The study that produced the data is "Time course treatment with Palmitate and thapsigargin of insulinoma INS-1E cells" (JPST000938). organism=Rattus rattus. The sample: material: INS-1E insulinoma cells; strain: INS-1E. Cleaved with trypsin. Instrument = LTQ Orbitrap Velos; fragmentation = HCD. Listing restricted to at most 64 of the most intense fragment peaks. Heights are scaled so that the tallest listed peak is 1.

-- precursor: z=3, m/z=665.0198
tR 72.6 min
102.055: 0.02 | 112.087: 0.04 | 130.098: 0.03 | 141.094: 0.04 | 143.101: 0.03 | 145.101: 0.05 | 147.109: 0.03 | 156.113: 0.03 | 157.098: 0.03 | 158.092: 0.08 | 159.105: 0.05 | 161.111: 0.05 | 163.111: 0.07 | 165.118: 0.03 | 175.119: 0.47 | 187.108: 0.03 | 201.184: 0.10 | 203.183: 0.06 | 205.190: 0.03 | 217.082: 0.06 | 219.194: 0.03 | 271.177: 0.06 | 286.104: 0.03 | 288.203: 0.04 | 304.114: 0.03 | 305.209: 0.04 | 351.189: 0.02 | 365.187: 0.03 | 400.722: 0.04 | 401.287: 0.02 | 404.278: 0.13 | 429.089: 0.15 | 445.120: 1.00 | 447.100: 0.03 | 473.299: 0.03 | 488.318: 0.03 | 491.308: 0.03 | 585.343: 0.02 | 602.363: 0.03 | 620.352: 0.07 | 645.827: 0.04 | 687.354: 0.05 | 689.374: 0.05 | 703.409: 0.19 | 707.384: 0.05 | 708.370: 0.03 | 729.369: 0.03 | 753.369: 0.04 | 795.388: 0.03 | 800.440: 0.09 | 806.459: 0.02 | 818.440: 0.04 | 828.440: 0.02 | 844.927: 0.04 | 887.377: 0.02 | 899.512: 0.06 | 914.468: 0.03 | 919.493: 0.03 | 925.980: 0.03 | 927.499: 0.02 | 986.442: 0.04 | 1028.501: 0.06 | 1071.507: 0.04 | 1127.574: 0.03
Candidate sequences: no peptide assigned
Observed mass: 1992.038 Da